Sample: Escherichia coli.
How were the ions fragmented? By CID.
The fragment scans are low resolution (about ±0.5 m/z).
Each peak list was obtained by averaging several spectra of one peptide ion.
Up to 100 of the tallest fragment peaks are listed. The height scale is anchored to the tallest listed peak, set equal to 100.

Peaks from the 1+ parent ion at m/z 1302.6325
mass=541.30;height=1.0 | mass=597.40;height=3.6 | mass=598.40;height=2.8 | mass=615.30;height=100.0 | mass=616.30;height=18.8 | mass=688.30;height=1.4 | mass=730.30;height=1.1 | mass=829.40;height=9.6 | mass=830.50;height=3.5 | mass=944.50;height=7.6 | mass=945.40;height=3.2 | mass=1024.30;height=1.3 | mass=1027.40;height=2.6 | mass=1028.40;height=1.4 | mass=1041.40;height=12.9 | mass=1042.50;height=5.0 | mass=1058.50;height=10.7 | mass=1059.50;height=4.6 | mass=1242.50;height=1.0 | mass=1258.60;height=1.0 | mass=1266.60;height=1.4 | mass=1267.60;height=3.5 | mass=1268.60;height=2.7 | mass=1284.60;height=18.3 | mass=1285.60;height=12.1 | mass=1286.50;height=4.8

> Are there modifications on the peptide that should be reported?
None.

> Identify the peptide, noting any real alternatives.
FPNDVDPIETR 0.99

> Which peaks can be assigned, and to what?
- y5, 615.30
- y5 M+1, 616.30
- y7, 829.40
- y7 M+1, 830.50
- y8, 944.50
- y8 M+1, 945.40
- b9, 1027.40
- b9 M+1, 1028.40
- y9-NH3, 1041.40
- y9-NH3 M+1, 1042.50
- y9, 1058.50
- y9 M+1, 1059.50
- p-H2O, 1284.60